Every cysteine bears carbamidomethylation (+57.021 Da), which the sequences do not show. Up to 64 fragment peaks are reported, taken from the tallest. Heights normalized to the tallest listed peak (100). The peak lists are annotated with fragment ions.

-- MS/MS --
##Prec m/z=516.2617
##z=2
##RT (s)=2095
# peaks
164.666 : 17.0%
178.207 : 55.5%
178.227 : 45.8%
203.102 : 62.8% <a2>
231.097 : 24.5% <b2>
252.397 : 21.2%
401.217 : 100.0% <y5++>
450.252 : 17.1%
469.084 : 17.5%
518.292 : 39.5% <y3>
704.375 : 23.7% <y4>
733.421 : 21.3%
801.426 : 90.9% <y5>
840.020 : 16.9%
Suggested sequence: TEPWK(gg)EK
Certainty: high
Other contenders: TEPWKEK(gg) (very low)
Calculated monoisotopic mass: 1030.5084 Da
Precursor mass error: +0.5 ppm
Intensity explained: 62%
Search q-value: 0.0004
Protein match: Putative Polycomb group protein ASXL3 (ASXL3, Q9C0F0)
Protein's organism: Homo sapiens
Residues whose order the peaks leave open: T1-E2, K5-K7

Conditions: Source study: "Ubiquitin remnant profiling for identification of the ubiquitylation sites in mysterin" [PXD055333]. Sample source (organism): Homo sapiens. Recorded for this sample: strain: HEK293T; material: cells; genotype: mysterin RING finger mutant (H4014N) overexpression; extract: K-ε-GG ubiquitin remnant peptide enrichment. Cleavage enzyme: trypsin. Instrument: Orbitrap Fusion Lumos, HCD.